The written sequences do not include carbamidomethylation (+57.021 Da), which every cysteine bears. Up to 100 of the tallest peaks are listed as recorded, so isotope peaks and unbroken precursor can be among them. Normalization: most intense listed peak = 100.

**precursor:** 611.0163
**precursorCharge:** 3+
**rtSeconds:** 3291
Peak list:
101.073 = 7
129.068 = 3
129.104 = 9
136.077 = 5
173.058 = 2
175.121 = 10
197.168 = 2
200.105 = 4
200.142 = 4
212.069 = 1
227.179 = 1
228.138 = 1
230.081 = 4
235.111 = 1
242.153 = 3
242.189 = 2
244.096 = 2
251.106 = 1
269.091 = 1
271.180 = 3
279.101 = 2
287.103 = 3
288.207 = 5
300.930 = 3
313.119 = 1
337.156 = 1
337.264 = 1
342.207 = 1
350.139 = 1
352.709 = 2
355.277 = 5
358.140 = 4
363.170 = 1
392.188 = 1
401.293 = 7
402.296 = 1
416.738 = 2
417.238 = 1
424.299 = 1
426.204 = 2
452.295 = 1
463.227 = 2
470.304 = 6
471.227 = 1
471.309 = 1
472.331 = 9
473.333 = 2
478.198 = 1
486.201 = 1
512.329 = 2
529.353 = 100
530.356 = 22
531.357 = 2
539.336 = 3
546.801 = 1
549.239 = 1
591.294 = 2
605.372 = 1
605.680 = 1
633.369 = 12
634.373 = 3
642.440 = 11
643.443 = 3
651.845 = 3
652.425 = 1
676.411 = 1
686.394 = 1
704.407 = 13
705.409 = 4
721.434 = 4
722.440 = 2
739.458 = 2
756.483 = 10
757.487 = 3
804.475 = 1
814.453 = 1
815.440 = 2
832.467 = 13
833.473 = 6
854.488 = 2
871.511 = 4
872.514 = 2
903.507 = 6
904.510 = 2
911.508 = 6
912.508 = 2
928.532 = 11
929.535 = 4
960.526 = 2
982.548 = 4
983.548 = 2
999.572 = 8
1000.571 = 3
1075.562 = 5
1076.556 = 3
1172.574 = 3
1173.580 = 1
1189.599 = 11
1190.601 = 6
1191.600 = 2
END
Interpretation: KLLDYAQAGDNIGALLR
How sure: firm, 99%
Theoretical neutral mass: 1829.9999 Da; Precursor mass error: +14.8 ppm; Bond coverage: 15 of 16; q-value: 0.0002; Precursor neutral mass: 1830.027 Da
What each peak is: 175.121 [y(1)], 288.207 [y(2)], 401.293 [y(3)], 472.331 [y(4)], 529.353 [y(5)], 642.440 [y(6)], 756.483 [y(7)], 871.511 [y(8)], 928.532 [y(9)], 999.572 [y(10)], 242.189 [b(2)], 355.277 [b(3)], 470.304 [b(4)], 633.369 [b(5)], 704.407 [b(6)], 352.709 [b(6)^2+], 832.467 [b(7)], 416.738 [b(7)^2+], 903.507 [b(8)], 960.526 [b(9)], 1075.562 [b(10)], 1189.599 [b(11)], 651.845 [b(12)^2+], 271.180 [y(2)-NH3], 512.329 [y(5)-NH3], 739.458 [y(7)-NH3], 854.488 [y(8)-NH3], 911.508 [y(9)-NH3], 982.548 [y(10)-NH3], 337.264 [b(3)-H2O], 452.295 [b(4)-H2O], 686.394 [b(6)-H2O], 814.453 [b(7)-H2O], 815.440 [b(7)-NH3], 1172.574 [b(11)-NH3], 605.372 [a(5)], 676.411 [a(6)], 804.475 [a(7)], 129.068 [internal AG], 173.058 [internal GD], 200.105 [internal AQ], 200.142 [internal NI-CO], 227.179 [internal LL], 228.138 [internal NI], 230.081 [internal DN], 235.111 [internal YA], 242.153 [internal IGA], 244.096 [internal AGD], 251.106 [internal DY-CO], 279.101 [internal DY], 287.103 [internal GDN], 342.207 [internal LLD], 350.139 [internal DYA], 358.140 [internal AGDN], 363.170 [internal YAQ], 392.188 [internal LDY], 463.227 [internal LDYA], 478.198 [internal DYAQ], 101.073 [Q immonium], 136.077 [Y immonium], 402.296 [y(3) iso1], 417.238 [b(7)^2+ iso1], 471.309 [b(4) iso1], 473.333 [y(4) iso1], 530.356 [y(5) iso1], 531.357 [y(5) iso2], 634.373 [b(5) iso1], 643.443 [y(6) iso1], 705.409 [b(6) iso1], 757.487 [y(7) iso1], 833.473 [b(7) iso1], 872.514 [y(8) iso1], 904.510 [b(8) iso1], 912.508 [y(9)-NH3 iso1], 929.535 [y(9) iso1], 983.548 [y(10)-NH3 iso1], 1000.571 [y(10) iso1], 1076.556 [b(10) iso1], 1173.580 [b(11)-NH3 iso1], 1190.601 [b(11) iso1], 1191.600 [b(11) iso2]

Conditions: Sample conditions: material: bacterial cells; medium: meat simulation medium; time: exponential growth phase. Proteins were subjected to digestion with trypsin. Setup: Q Exactive HF-X, HCD.